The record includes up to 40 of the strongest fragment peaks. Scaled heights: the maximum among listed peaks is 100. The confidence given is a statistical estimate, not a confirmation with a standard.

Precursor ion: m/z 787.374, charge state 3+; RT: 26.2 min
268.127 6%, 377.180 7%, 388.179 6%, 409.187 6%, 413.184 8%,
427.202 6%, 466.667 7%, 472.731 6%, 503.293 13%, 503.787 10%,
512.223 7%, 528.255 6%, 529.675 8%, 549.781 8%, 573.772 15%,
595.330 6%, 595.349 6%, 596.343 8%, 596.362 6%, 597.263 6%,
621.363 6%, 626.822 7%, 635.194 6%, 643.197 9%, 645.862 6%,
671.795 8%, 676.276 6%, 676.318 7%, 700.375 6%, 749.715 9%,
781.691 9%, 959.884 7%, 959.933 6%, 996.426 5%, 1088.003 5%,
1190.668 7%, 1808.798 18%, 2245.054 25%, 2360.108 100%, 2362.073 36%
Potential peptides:
#1 DAK(+57.02)AAEATAAGAEHVGADDLYEK | 25%
Precursor neutral mass: 2359.100 Da
Peak assignments: 2245.054: y22+ | 1808.798: b19+ | 573.772: y10++ | 781.691: precursor-NH3+++ | 676.318: b14++ | 427.202: y7++

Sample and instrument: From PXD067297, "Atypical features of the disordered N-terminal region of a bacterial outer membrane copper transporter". Species: Caulobacter vibrioides NA1000. Recorded for this sample: strain: NA1000; medium: PYE. Protease for the digest: trypsin. The instrument used was timsTOF Pro.